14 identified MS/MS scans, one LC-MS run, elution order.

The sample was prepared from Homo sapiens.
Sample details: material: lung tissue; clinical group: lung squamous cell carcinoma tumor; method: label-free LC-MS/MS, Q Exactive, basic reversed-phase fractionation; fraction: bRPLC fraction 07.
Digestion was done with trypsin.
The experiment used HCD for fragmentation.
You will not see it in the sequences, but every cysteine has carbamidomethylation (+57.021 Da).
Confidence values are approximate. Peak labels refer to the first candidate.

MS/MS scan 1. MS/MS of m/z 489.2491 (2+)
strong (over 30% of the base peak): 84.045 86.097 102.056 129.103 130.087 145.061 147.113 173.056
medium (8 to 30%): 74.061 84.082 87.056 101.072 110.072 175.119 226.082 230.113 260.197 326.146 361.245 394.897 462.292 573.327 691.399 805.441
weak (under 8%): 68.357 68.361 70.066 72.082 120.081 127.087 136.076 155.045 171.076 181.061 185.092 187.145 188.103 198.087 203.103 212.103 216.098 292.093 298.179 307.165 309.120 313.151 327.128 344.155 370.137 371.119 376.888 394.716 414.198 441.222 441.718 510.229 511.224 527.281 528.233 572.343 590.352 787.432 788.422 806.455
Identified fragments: 147.113 y(1) +K; 260.197 y(2) +I; 361.245 y(3) +T; 462.292 y(4) +T; 590.352 y(5) +Q; 691.399 y(6) +T; 805.441 y(7) +N; 173.056 b(1) +(+43.01)-E; 129.103 y(1)-H2O; 130.087 y(1)-NH3; 572.343 y(5)-H2O; 573.327 y(5)-NH3; 787.432 y(7)-H2O; 788.422 y(7)-NH3; 370.137 b(3)-H2O; 371.119 b(3)-NH3; 145.061 a(1); 185.092 internal-TT-H2O; 188.103 internal-NT-CO; 198.087 internal-NT-H2O; 203.103 internal-TT; 212.103 internal-TQ-H2O; 216.098 internal-NT; 230.113 internal-TQ; 326.146 internal-NTQ-H2O; 344.155 internal-NTQ; 74.061 imm. T; 84.045 imm. E-H2O; 84.082 imm. K-NH3; 86.097 imm. L/I; 87.056 imm. N; 101.072 imm. Q; 102.056 imm. E
Candidate sequences:
- (+43.01)-ENTQTTIK	firm, 99%
Explained intensity: 80%
Cleavages seen: 7 of 7
Order not shown by the fragments: none

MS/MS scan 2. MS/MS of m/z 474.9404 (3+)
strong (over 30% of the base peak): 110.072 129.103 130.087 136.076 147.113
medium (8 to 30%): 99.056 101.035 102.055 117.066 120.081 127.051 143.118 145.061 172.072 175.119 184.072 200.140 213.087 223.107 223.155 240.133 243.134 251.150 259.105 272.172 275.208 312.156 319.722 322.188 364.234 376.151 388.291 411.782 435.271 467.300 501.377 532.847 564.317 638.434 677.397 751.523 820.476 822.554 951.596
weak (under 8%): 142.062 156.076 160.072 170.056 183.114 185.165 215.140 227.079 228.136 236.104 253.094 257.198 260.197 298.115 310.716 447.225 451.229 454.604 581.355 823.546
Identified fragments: 147.113 y(1) +K; 275.208 y(2) +K; 388.291 y(3) +I; 501.377 y(4) +I; 638.434 y(5) +H; 319.722 y(5)++; 751.523 y(6) +I; 822.554 y(7) +A; 411.782 y(7)++; 951.596 y(8) +E; 532.847 y(9)++ +L; 101.035 b(1) +(+43.01)-G; 129.103 y(1)-H2O; 130.087 y(1)-NH3; 257.198 y(2)-H2O; 467.300 y(8)-H2O++; 581.355 y(10)-NH3++; 170.056 b(2)-H2O; 227.079 b(3)-H2O; 160.072 a(2); 259.105 internal-SGN; 322.188 internal-AIH; 364.234 internal-IHI; 435.271 internal-AIHI; 451.229 internal-EAIH; 102.055 imm. E; 110.072 imm. H
Candidate sequences:
- (+43.01)-GSGNLEAIHIIKK	firm, 99%
Explained intensity: 51%
Cleavages seen: 10 of 12
Order not shown by the fragments: S2-N4

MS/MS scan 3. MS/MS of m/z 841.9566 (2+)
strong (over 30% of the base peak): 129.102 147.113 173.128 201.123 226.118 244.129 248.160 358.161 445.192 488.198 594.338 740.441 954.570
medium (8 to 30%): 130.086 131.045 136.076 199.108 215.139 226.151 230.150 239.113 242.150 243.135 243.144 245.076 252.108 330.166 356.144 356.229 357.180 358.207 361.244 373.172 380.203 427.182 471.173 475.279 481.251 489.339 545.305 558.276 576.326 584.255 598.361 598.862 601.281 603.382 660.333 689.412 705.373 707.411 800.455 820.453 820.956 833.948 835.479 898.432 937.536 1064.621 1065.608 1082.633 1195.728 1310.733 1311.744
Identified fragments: 147.113 y(1) +K; 248.160 y(2) +T; 361.244 y(3) +I; 489.339 y(4) +K; 603.382 y(5) +N; 740.441 y(6) +H; 954.570 y(8) +LT; 1082.633 y(9) +Q; 598.361 y(10)++ +L; 1310.733 y(11) +D; 131.045 b(1) +(+43.01)-S; 244.129 b(2) +L; 373.172 b(3) +E; 488.198 b(4) +D; 601.281 b(5) +L; 129.102 y(1)-H2O; 130.086 y(1)-NH3; 230.150 y(2)-H2O; 1064.621 y(9)-H2O; 1065.608 y(9)-NH3; 226.118 b(2)-H2O; 215.139 internal-LT; 239.113 internal-TH; 242.150 internal-LQ; 243.135 internal-LE; 243.144 internal-NK; 245.076 internal-ED; 252.108 internal-HN; 356.229 internal-NKI; 358.161 internal-LED; 380.203 internal-HNK; 481.251 internal-THNK; 598.862 y(10)++ isotope; 1311.744 y(11) isotope
Candidate sequences:
- (+43.01)-SLEDLQLTHNKITK	firm, 99%
Explained intensity: 64%
Cleavages seen: 12 of 13
Order not shown by the fragments: L7-T8

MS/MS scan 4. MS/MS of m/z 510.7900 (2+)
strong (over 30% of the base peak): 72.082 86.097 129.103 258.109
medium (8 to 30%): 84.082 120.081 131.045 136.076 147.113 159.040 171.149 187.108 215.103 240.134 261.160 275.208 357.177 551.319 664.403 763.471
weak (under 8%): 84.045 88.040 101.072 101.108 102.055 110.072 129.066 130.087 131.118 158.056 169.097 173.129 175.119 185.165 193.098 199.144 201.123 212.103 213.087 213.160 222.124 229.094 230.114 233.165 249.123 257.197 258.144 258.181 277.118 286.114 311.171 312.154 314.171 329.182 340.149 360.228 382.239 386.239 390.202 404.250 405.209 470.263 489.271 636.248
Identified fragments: 147.113 y(1) +K; 275.208 y(2) +K; 404.250 y(3) +E; 551.319 y(4) +F; 664.403 y(5) +L; 763.471 y(6) +V; 382.239 y(6)++; 159.040 b(1) +(+43.01)-D; 258.109 b(2) +V; 357.177 b(3) +V; 470.263 b(4) +L; 129.103 y(1)-H2O; 130.087 y(1)-NH3; 257.197 y(2)-H2O; 258.181 y(2)-NH3; 386.239 y(3)-H2O; 131.045 a(1); 230.114 a(2); 329.182 a(3); 171.149 internal-VV-CO; 185.165 internal-VL-CO; 199.144 internal-VV; 213.160 internal-VL; 233.165 internal-LF-CO; 240.134 internal-EK-H2O; 249.123 internal-FE-CO; 258.144 internal-EK; 261.160 internal-LF; 277.118 internal-FE; 360.228 internal-VLF; 390.202 internal-LFE; 489.271 internal-VLFE; 72.082 imm. V; 84.045 imm. E-H2O; 84.082 imm. K-NH3; 86.097 imm. L/I; 88.040 imm. D; 101.108 imm. K; 102.055 imm. E; 120.081 imm. F
Candidate sequences:
- (+43.01)-DVVLFEKK	firm, 99%
Explained intensity: 86%
Cleavages seen: 7 of 7
Order not shown by the fragments: none

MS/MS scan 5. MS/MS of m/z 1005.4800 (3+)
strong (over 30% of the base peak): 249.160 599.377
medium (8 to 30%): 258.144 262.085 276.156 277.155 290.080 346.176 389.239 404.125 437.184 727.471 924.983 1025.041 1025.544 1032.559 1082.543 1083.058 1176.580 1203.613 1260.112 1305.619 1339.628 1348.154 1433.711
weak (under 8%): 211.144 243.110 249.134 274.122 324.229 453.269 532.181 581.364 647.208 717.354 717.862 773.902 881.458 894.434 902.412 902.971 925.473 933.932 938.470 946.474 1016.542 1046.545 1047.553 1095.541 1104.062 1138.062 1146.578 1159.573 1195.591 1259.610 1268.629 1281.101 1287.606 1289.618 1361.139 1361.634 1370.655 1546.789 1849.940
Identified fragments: 276.156 y(2) +EK; 389.239 y(3) +L; 599.377 y(5) +PL; 727.471 y(6) +K; 1016.542 y(8) +CE; 1176.580 y(9) +C; 1305.619 y(10) +E; 1433.711 y(11) +K; 717.354 y(11)++; 1546.789 y(12) +L; 773.902 y(12)++; 881.458 y(14)++ +SK; 924.983 y(15)++ +S; 1025.041 y(17)++ +SI; 1082.543 y(18)++ +D; 1146.578 y(19)++ +Q; 1203.613 y(20)++ +N; 1348.154 y(22)++ +CE; 258.144 y(2)-H2O; 581.364 y(5)-H2O; 1287.606 y(10)-H2O; 1138.062 y(19)-NH3++; 1259.610 y(21)-NH3++; 1339.628 y(22)-NH3++; 1361.139 b(22)-H2O++; 1361.634 b(22)-NH3++; 211.144 internal-PL; 243.110 internal-NQ; 262.085 internal-CE-CO; 274.122 internal-IC; 290.080 internal-CE; 324.229 internal-PLL; 404.125 internal-CEN; 453.269 internal-PLLE; 532.181 internal-CENQ; 1025.544 y(17)++ isotope; 1260.112 y(21)-NH3++ isotope
Candidate sequences:
- (+43.01)-YICENQDSISSKLKECCEKPLLEK	firm, 98%
Explained intensity: 58%
Cleavages seen: 16 of 23
Order not shown by the fragments: Y1-I2, C3-E4, S8-I9, S11-K12, C17-E18, P20-L21, E23-K24

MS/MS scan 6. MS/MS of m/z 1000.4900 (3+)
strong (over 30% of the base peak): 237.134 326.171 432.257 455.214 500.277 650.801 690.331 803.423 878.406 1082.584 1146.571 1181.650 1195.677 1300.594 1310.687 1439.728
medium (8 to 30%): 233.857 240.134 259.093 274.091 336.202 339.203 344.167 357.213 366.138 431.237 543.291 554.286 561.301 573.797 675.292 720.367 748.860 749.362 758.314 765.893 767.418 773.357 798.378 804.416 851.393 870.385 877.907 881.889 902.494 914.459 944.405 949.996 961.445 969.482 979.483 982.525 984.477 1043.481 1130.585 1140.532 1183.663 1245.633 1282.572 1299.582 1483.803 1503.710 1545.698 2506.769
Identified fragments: 432.257 y(3) +KER; 561.301 y(4) +E; 690.331 y(5) +E; 803.423 y(6) +L; 902.494 y(7) +V; 500.277 y(8)++ +P; 1146.571 y(9) +M(+15.99); 573.797 y(9)++; 1245.633 y(10) +V; 1503.710 y(12) +EE; 357.213 b(3) +EKV; 543.291 b(4) +W; 914.459 b(7) +AHY; 1043.481 b(8) +E; 1300.594 b(10) +EQ; 650.801 b(10)++; 748.860 b(12)++ +PV; 877.907 b(14)++ +EE; 982.525 y(8)-NH3; 1082.584 y(9)-CH4SO; 1181.650 y(10)-CH4SO; 1310.687 y(11)-CH4SO; 1439.728 y(12)-CH4SO; 240.134 b(2)-H2O; 339.203 b(3)-H2O; 1282.572 b(10)-H2O; 259.093 internal-EE; 326.171 internal-PVE; 455.214 internal-PVEE; 749.362 b(12)++ isotope
Candidate sequences:
- EKVWAHYEEQPVEEVM(+15.99)PVLEEKER	firm, 99%
Explained intensity: 63%
Cleavages seen: 14 of 23
Order not shown by the fragments: E1-V3, A5-Y7, E9-Q10, P11-V12, K22-R24

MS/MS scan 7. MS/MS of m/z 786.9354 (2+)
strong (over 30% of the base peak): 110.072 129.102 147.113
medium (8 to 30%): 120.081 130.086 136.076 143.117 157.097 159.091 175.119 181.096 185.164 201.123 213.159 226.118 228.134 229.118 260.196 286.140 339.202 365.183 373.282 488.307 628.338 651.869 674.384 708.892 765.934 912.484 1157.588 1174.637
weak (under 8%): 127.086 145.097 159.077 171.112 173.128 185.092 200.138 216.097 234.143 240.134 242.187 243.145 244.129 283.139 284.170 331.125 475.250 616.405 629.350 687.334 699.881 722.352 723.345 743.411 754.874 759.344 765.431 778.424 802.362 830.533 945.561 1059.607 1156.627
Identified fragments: 147.113 y(1) +K; 260.196 y(2) +L; 373.282 y(3) +L; 488.307 y(4) +D; 616.405 y(5) +K; 830.533 y(7) +TL; 945.561 y(8) +D; 1059.607 y(9) +N; 1174.637 y(10) +D; 651.869 y(11)++ +K; 708.892 y(12)++ +N; 157.097 b(1) +(+43.01)-L; 130.086 y(1)-NH3; 242.187 y(2)-H2O; 1156.627 y(10)-H2O; 699.881 y(12)-H2O++; 129.102 a(1); 243.145 a(2); 778.424 parent-NH3++; 201.123 internal-DL-CO; 229.118 internal-DL; 244.129 internal-KD; 331.125 internal-NDT
Candidate sequences:
- (+43.01)-LNKDNDTLKDLLK	firm, 99%
Explained intensity: 48%
Cleavages seen: 11 of 12
Order not shown by the fragments: T7-L8

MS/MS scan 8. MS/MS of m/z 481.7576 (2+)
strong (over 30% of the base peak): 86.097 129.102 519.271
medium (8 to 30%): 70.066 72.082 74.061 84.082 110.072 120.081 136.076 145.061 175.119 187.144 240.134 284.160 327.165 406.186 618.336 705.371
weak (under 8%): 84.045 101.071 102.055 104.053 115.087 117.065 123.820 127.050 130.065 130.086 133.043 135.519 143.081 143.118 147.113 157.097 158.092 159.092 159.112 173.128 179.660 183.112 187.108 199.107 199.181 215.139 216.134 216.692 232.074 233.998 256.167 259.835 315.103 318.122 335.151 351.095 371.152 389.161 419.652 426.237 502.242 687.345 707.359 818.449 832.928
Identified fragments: 175.119 y(1) +R; 335.151 y(2) +C; 406.186 y(3) +A; 519.271 y(4) +L; 618.336 y(5) +V; 705.371 y(6) +S; 818.449 y(7) +L; 145.061 b(1) +(+43.01)-T; 158.092 y(1)-NH3; 318.122 y(2)-NH3; 389.161 y(3)-NH3; 502.242 y(4)-NH3; 240.134 b(2)-H2O; 327.165 b(3)-H2O; 426.237 b(4)-H2O; 117.065 a(1); 159.112 internal-SV-CO; 187.108 internal-SV; 232.074 internal-AC; 72.082 imm. V; 74.061 imm. T; 86.097 imm. L/I; 133.043 imm. C(cam)
Candidate sequences:
- (+43.01)-TLSVLACR	firm, 99%
Explained intensity: 61%
Cleavages seen: 7 of 7
Order not shown by the fragments: none

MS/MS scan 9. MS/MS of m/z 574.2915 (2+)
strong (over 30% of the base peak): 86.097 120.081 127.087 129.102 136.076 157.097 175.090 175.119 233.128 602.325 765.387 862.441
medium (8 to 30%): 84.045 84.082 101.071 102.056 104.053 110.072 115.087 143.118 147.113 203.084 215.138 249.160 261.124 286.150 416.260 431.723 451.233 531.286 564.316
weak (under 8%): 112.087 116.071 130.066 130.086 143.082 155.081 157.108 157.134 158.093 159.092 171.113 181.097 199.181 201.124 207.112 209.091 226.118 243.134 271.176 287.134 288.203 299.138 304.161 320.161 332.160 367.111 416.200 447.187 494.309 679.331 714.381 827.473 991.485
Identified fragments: 175.119 y(1) +R; 288.203 y(2) +L; 416.260 y(3) +Q; 531.286 y(4) +D; 602.325 y(5) +A; 765.387 y(6) +Y; 862.441 y(7) +P; 431.723 y(7)++; 991.485 y(8) +E; 157.097 b(1) +(+43.01)-L; 157.108 y(1)-H2O; 158.093 y(1)-NH3; 271.176 y(2)-NH3; 129.102 a(1); 233.128 internal-PY-CO; 261.124 internal-PY; 332.160 internal-PYA; 447.187 internal-PYAD; 84.045 imm. E-H2O; 86.097 imm. L/I; 101.071 imm. Q; 102.056 imm. E; 112.087 imm. R-NH3; 136.076 imm. Y
Candidate sequences:
- (+43.01)-LEPYADQLR	firm, 99%
Explained intensity: 63%
Cleavages seen: 8 of 8
Order not shown by the fragments: none

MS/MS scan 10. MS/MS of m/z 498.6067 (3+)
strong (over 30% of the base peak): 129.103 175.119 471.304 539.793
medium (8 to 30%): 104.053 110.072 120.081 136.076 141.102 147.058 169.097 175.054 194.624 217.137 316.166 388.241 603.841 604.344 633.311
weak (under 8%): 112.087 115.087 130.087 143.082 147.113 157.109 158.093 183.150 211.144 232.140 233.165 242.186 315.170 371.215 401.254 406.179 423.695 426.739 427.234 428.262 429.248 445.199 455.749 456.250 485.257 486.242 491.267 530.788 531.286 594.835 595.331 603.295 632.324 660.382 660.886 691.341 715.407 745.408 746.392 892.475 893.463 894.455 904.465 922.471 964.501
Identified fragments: 175.119 y(1) +R; 388.241 y(3) +GR; 194.624 y(3)++; 455.749 y(7)++; 491.267 y(8)++ +A; 539.793 y(9)++ +P; 603.841 y(10)++ +K; 660.382 y(11)++ +L; 175.054 b(1) +(+43.01)-M; 157.109 y(1)-H2O; 158.093 y(1)-NH3; 371.215 y(3)-NH3; 485.257 y(4)-H2O; 486.242 y(4)-NH3; 632.324 y(5)-H2O; 633.311 y(5)-NH3; 745.408 y(6)-H2O; 746.392 y(6)-NH3; 892.475 y(7)-H2O; 893.463 y(7)-NH3; 964.501 y(8)-NH3; 530.788 y(9)-H2O++; 594.835 y(10)-H2O++; 595.331 y(10)-NH3++; 147.058 a(1); 141.102 internal-PA-CO; 169.097 internal-PA; 242.186 internal-LK; 316.166 internal-PAF; 429.248 internal-PAFI; 691.341 internal-PAFIFD; 104.053 imm. M; 112.087 imm. R-NH3; 120.081 imm. F; 456.250 y(7)++ isotope; 604.344 y(10)++ isotope; 660.886 y(11)++ isotope
Candidate sequences:
- (+43.01)-MLKPAFIFDGRR	firm, 99%
Explained intensity: 60%
Cleavages seen: 7 of 11
Order not shown by the fragments: F6-D9, G10-R11

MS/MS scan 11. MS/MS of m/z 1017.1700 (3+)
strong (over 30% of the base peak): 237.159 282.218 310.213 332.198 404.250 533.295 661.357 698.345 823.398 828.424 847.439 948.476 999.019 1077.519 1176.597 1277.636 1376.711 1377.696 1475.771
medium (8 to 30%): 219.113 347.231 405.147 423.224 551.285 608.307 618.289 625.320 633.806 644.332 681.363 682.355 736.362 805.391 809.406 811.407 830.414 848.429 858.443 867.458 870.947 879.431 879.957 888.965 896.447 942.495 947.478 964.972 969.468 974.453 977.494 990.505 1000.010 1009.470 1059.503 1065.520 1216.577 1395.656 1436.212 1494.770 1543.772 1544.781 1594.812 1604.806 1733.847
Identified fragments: 347.231 y(3) +SLK; 404.250 y(4) +G; 533.295 y(5) +E; 661.357 y(6) +Q; 847.439 y(7) +W; 948.476 y(8) +T; 1077.519 y(9) +E; 1176.597 y(10) +V; 1277.636 y(11) +T; 1376.711 y(12) +V; 1475.771 y(13) +V; 1604.806 y(14) +E; 1733.847 y(15) +E; 1395.656 b(24)++; 644.332 y(6)-NH3; 830.414 y(7)-NH3; 1059.503 y(9)-H2O; 858.443 y(15)-H2O++
Candidate sequences:
- (+42.01)-M(+15.99)LLADQGQSWKEEVVTVETWQEGSLK	good, 95%
Explained intensity: 41%
Cleavages seen: 14 of 25
Order not shown by the fragments: M1-K11, L25-K26

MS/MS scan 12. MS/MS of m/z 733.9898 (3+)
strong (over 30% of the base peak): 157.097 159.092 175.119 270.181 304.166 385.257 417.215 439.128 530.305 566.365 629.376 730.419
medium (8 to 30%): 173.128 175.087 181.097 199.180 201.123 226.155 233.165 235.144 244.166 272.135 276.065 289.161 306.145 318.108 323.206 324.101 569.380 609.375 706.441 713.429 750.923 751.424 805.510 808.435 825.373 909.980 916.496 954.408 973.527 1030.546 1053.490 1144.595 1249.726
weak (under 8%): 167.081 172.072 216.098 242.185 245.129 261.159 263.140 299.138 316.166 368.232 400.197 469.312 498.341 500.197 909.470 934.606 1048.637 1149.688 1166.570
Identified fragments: 175.119 y(1) +R; 289.161 y(2) +N; 417.215 y(3) +Q; 530.305 y(4) +I; 629.376 y(5) +V; 730.419 y(6) +T; 916.496 y(7) +W; 973.527 y(8) +G; 1030.546 y(9) +G; 1144.595 y(10) +N; 306.145 b(2) +(+43.01)-VY; 272.135 y(2)-NH3; 400.197 y(3)-NH3; 172.072 internal-NG; 173.128 internal-TV-CO; 201.123 internal-TV; 216.098 internal-NT; 276.065 internal-CD; 324.101 internal-YC; 439.128 internal-YCD; 159.092 imm. W
Candidate sequences:
- (+43.01)-VYCDMNTENGGWTVIQNR	firm, 99%
Explained intensity: 49%
Cleavages seen: 11 of 17
Order not shown by the fragments: V1-Y2, C3-E8

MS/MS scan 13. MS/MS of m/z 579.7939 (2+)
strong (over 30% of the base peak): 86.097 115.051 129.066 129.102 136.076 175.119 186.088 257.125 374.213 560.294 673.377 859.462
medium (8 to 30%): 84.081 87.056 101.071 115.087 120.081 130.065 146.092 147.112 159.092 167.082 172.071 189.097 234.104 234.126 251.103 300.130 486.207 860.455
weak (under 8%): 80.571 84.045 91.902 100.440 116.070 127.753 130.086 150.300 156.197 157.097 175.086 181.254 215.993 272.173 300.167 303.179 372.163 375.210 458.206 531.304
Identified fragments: 175.119 y(1) +R; 303.179 y(2) +Q; 374.213 y(3) +A; 560.294 y(4) +W; 673.377 y(5) +L; 859.462 y(6) +W; 115.051 b(1) +(+43.01)-A; 172.071 b(2) +G; 300.130 b(3) +Q; 486.207 b(4) +W; 87.056 a(1); 186.088 internal-GQ; 372.163 internal-GQW; 84.045 imm. Q-NH3; 86.097 imm. L/I; 101.071 imm. Q; 159.092 imm. W
Candidate sequences:
- (+43.01)-AGQWLWAQR	firm, 99%
Explained intensity: 59%
Cleavages seen: 8 of 8
Order not shown by the fragments: none

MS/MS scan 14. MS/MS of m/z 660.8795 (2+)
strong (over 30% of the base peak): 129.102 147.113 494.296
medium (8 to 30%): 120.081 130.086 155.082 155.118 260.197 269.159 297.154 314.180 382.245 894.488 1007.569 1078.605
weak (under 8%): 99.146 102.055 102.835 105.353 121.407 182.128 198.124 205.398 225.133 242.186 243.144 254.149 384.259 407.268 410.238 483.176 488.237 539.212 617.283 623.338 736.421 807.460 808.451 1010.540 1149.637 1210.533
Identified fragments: 147.113 y(1) +K; 260.197 y(2) +L; 407.268 y(3) +F; 494.296 y(4) +S; 623.338 y(5) +E; 736.421 y(6) +L; 807.460 y(7) +A; 894.488 y(8) +S; 1007.569 y(9) +L; 1078.605 y(10) +A; 1149.637 y(11) +A; 243.144 b(2) +(+43.01)-KA; 314.180 b(3) +A; 129.102 y(1)-H2O; 130.086 y(1)-NH3; 242.186 y(2)-H2O; 225.133 b(2)-H2O; 297.154 b(3)-NH3; 410.238 b(4)-NH3; 102.055 imm. E; 120.081 imm. F
Candidate sequences:
- (+43.01)-KAALSALESFLK	firm, 99%
Explained intensity: 70%
Cleavages seen: 11 of 11
Order not shown by the fragments: none